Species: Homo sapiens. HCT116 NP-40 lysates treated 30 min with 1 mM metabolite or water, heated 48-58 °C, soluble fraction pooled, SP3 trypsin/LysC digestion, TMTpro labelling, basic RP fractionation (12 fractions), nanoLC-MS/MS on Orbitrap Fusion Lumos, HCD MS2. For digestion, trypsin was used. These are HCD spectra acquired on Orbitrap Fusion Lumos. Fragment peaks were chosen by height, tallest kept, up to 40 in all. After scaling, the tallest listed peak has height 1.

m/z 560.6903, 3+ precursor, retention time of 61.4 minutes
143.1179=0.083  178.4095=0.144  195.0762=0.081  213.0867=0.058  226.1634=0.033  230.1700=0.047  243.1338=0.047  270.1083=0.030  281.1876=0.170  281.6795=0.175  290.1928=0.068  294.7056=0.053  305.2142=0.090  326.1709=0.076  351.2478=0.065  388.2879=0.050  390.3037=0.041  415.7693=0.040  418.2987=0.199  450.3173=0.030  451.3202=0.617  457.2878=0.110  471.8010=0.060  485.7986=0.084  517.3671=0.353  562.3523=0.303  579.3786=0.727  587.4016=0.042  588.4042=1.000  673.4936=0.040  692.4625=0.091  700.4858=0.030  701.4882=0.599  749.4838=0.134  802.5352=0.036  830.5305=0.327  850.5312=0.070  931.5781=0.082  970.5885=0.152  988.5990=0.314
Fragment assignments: 451.3202 y1 +K[TMTpro]; 226.1634 y1^2+; 579.3786 y2 +Q; 290.1928 y2^2+; 692.4625 y3 +I; 749.4838 y4 +G; 850.5312 y5 +T; 418.2987 b1 +[TMTpro]-L; 517.3671 b2 +V; 588.4042 b3 +A; 701.4882 b4 +L; 830.5305 b5 +E; 931.5781 b6 +T; 988.5990 b7 +G; 562.3523 y2-NH3; 281.6795 y2-NH3^2+; 970.5885 b7-H2O; 390.3037 a1; 673.4936 a4; 802.5352 a5; 243.1338 internal-LE; 305.2142 intact tag
Plausible peptides:
- [TMTpro]-LVALETGIQK[TMTpro] | confident
Calculated mass: 1679.0479 Da; Mass error: +0.7 ppm; Share of listed intensity explained: 81%; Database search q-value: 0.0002; Source protein: Pleckstrin homology-like domain family B member 1 (PHLDB1, Q86UU1); Residues: 780-789; Taxon: Homo sapiens; Neutral mass: 1679.049 Da